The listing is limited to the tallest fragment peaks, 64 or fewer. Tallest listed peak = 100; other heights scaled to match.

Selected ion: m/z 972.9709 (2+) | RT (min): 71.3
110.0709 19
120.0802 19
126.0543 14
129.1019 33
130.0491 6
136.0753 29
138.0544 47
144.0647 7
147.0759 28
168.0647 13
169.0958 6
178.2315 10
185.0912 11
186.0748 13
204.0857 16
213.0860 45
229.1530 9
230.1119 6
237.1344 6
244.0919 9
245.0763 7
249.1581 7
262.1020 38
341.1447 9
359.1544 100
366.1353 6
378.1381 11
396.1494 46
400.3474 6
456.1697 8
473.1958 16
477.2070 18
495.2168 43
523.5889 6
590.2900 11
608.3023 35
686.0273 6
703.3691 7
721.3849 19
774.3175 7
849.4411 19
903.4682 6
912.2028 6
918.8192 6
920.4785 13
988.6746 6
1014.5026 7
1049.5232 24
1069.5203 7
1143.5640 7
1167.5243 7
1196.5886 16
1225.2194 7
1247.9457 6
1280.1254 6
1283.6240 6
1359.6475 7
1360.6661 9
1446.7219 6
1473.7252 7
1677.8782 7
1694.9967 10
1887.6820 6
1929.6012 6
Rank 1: EEHVIIQAEFYLNPDQ
Estimated probability: 0.99
Theoretical neutral mass: 1943.9265 Da; Matched intensity: 64%; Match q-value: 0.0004; Protein match: HLA class II histocompatibility antigen, DR alpha chain (HLA-DRA, P01903); Neutral mass: 1943.927 Da; Residues whose order the peaks leave open: E1-H3
Peak annotations:
110.0709 19 imm H
120.0802 19 imm F
126.0543 14 unknown
129.1019 33 unknown
130.0491 6 y1-NH3
136.0753 29 imm Y
138.0544 47 unknown
144.0647 7 unknown
147.0759 28 y1
168.0647 13 unknown
169.0958 6 unknown
178.2315 10 unknown
185.0912 11 internal PD-CO
186.0748 13 unknown
204.0857 16 unknown
213.0860 45 internal PD
229.1530 9 unknown
230.1119 6 unknown
237.1344 6 internal HV
244.0919 9 y2-H2O
245.0763 7 y2-NH3
249.1581 7 unknown
262.1020 38 y2
341.1447 9 y3-H2O
359.1544 100 y3
366.1353 6 unknown
378.1381 11 b3-H2O
396.1494 46 b3
400.3474 6 unknown
456.1697 8 y4-NH3
473.1958 16 y4
477.2070 18 b4-H2O
495.2168 43 b4
523.5889 6 unknown
590.2900 11 b5-H2O
608.3023 35 b5
686.0273 6 unknown
703.3691 7 b6-H2O
721.3849 19 b6
774.3175 7 unknown
849.4411 19 b7
903.4682 6 unknown
912.2028 6 unknown
918.8192 6 unknown
920.4785 13 b8
988.6746 6 unknown
1014.5026 7 unknown
1049.5232 24 b9
1069.5203 7 unknown
1143.5640 7 unknown
1167.5243 7 unknown
1196.5886 16 b10
1225.2194 7 unknown
1247.9457 6 unknown
1280.1254 6 unknown
1283.6240 6 unknown
1359.6475 7 b11
1360.6661 9 unknown
1446.7219 6 unknown
1473.7252 7 unknown
1677.8782 7 unknown
1694.9967 10 unknown
1887.6820 6 unknown
1929.6012 6 unknown

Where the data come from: Sample from Homo sapiens. Sample details: material: tumor tissue; clinical group: clear cell renal cell carcinoma; extract: HLA class II peptides (Tü39 and L243 immunoprecipitation). Note that the peptides were measured with no protease digestion. Tandem mass spectra were obtained on LTQ Orbitrap by means of HCD fragmentation.